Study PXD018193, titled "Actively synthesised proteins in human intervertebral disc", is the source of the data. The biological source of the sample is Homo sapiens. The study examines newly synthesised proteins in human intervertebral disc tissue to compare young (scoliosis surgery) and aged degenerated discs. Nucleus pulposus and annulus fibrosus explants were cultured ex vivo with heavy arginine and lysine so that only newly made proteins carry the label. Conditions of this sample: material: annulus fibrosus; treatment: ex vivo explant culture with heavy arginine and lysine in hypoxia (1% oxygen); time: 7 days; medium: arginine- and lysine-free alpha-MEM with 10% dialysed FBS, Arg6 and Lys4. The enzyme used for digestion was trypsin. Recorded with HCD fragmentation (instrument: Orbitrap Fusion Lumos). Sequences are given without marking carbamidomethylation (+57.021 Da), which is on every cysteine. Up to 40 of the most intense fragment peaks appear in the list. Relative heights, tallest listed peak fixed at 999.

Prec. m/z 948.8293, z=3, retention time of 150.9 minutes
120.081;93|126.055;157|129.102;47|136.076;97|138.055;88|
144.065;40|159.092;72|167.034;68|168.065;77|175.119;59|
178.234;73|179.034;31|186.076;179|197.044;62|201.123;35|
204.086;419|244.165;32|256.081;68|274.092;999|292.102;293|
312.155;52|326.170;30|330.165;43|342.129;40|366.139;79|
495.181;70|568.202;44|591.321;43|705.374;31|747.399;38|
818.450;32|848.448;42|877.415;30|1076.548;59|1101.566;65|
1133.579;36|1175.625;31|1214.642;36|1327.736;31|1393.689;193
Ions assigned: [(175.12, "y1 +R"), (747.40, "y7"), (848.45, "y8 +T"), (1076.55, "y10 +DI"), (1175.63, "y11 +V"), (330.17, "b3 +DTI"), (312.16, "b3-H2O"), (120.08, "immonium F")]
Leading candidate: DTIIPEVPQLTDLSFVDITDSSIGLR (prob. 90%)
Modified residues: none | Calculated mass: 2843.4804 Da | Explained intensity: 10% | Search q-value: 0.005 | Organism: Homo sapiens | Observed mass: 2843.466 Da | Cleavage: one end was not made by the enzyme | Residues whose order the peaks leave open: D1-I3, I4-F15, D17-I18, D20-L25